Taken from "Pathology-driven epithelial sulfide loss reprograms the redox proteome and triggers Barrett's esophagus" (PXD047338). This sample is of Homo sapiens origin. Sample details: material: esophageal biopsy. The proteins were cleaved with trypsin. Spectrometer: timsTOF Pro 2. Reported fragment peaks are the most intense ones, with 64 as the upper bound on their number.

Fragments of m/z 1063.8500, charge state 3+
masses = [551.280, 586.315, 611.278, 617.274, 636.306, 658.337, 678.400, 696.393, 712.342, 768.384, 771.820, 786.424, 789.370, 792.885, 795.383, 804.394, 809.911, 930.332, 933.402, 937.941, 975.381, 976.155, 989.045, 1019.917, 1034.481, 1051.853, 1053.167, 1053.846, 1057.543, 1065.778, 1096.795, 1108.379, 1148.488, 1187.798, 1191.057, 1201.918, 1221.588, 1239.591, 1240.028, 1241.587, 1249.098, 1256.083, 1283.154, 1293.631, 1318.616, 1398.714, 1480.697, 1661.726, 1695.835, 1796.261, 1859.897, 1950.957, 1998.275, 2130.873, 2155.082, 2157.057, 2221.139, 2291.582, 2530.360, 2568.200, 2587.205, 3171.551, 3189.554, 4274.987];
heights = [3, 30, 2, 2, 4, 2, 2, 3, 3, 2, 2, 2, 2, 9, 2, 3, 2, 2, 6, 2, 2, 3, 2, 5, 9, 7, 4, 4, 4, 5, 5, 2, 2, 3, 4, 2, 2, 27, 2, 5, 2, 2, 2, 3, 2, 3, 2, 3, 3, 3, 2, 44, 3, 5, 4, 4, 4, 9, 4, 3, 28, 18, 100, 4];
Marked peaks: {"y12 2+": 658.34, "y15 2+": 792.89, "b17 2+": 937.94, "y9": 1034.48, "b10-H2O": 1221.59, "b10": 1239.59, "b24 2+": 1293.63, "b11-H2O": 1318.62, "y19": 1950.96, "b24-H2O": 2568.20, "parent": 3189.55}
Rank 1: KSDLFQEDLYPPTAGPDPALTAEEW[+15.9949]LGGR
Chance of being right: 0.35
Also possible: other 0.65
Observed mass: 3188.528 Da